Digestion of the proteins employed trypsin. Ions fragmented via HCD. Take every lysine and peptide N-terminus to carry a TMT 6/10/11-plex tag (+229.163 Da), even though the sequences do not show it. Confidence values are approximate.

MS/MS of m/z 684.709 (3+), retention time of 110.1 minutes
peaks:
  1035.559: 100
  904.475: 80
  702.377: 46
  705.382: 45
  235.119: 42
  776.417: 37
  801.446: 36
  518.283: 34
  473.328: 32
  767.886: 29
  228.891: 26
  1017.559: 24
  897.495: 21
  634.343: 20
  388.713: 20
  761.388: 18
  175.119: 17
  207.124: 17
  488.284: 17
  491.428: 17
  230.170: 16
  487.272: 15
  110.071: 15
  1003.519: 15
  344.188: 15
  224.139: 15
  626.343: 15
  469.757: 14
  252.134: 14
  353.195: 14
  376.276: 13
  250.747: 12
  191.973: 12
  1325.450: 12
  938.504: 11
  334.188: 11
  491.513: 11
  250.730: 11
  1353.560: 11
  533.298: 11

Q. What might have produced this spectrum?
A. TAMTAAQLPHVVDEAIR (99%)

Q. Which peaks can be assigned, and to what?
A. 175.119: y1 +R | 488.284: y4 +EAI | 702.377: y6 +VD | 801.446: y7 +V | 938.504: y8 +H | 469.757: y8(2+) | 1035.559: y9 +P | 518.283: y9(2+) | 533.298: b3 +TAM | 634.343: b4 +T | 705.382: b5 +A | 776.417: b6 +A | 904.475: b7 +Q | 1017.559: b8 +L | 626.343: b10(2+) +PH | 207.124: PH-CO internal | 235.119: PH internal | 334.188: PHV internal | 110.071: imm(H) | 230.170: intact tag

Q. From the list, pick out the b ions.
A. b3, b4, b5, b6, b7, b8 and b10.

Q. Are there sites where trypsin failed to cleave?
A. No missed cleavages.

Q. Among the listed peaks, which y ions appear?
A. y1, y4, y6, y7, y8 and y9.